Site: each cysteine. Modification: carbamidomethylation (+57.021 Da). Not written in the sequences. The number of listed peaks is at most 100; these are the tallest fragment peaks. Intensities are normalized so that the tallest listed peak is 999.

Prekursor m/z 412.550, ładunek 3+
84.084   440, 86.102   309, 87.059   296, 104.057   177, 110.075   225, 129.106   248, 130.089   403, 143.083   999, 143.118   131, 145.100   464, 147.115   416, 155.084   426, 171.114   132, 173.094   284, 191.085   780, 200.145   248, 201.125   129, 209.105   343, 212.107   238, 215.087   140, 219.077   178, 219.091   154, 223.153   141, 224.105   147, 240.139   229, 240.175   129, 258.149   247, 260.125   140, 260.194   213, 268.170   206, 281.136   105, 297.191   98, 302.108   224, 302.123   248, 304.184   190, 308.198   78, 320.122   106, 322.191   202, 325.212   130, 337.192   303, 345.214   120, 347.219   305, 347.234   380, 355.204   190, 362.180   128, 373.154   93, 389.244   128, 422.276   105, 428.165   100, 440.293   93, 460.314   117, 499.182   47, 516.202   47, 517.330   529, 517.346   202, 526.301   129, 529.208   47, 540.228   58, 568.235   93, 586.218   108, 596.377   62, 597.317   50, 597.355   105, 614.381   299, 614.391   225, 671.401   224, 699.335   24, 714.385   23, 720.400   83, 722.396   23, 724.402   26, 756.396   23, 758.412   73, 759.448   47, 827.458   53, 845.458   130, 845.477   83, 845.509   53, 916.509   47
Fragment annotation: 147.115 y1; 260.194 y2; 347.234 y3; 460.314 y4; 517.330 y5; 614.391 y6; 671.401 y7; 845.477 y9; 916.509 y10; 219.077 b2; 320.122 b3; 596.377 y6-H2O; 597.355 y6-NH3; 827.458 y9-H2O; 302.123 b3-H2O; 373.154 b4-H2O; 191.085 a2; 260.125 int TAS
Leading candidate: SMTASSGPGISLK
How sure: 0.99
Modified residues: none
Formula: C51H90N14O19S
Calculated monoisotopic mass: 1234.6227 Da
Bonds covered: 10 of 12
Observed mass: 1234.628 Da

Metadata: Experimental condition: organism: Helicobacter pylori. Proteins were cut into peptides with trypsin.